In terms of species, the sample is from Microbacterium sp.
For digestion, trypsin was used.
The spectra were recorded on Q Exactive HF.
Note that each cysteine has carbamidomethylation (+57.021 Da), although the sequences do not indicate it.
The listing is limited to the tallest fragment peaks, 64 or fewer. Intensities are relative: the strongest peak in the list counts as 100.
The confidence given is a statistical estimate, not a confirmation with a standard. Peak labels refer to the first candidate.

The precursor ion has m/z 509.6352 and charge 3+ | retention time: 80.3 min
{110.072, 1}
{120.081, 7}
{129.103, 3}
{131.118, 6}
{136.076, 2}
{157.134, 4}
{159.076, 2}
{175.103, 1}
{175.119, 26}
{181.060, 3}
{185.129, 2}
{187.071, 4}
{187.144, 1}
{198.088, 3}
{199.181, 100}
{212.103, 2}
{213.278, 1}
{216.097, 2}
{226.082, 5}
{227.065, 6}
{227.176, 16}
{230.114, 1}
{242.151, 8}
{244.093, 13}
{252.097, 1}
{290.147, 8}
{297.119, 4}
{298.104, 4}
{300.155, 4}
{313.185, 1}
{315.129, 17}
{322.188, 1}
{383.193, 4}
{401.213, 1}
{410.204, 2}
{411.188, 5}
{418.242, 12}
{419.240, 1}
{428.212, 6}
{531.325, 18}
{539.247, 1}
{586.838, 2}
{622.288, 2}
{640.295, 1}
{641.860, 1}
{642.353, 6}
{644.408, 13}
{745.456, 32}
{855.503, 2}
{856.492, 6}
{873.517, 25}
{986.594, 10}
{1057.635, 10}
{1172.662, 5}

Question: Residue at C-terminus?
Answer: Arginine (R).

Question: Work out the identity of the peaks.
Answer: 157.13 is internal-AL-CO | 159.08 is internal-DA-CO | 175.12 is y(1) | 185.13 is internal-AL | 187.07 is internal-DA | 199.18 is a(2) | 212.10 is internal-QT-H2O | 216.10 is internal-QD-CO | 227.18 is b(2) | 230.11 is internal-QT | 242.15 is internal-IQ | 244.09 is internal-QD | 290.15 is y(2) | 300.16 is internal-DAL | 313.19 is internal-ALQ | 315.13 is internal-QDA | 401.21 is y(3)-NH3 | 418.24 is y(3) | 428.21 is internal-IQDA | 531.33 is y(4) | 586.84 is y(10)^2 | 641.86 is y(11)-H2O^2 | 642.35 is y(11)-NH3^2 | 644.41 is y(5) | 745.46 is y(6) | 855.50 is y(7)-H2O | 856.49 is y(7)-NH3 | 873.52 is y(7) | 986.59 is y(8) | 1057.64 is y(9) | 1172.66 is y(10)

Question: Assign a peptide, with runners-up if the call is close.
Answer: LIQDALQTLLKDR (confidence 0.99)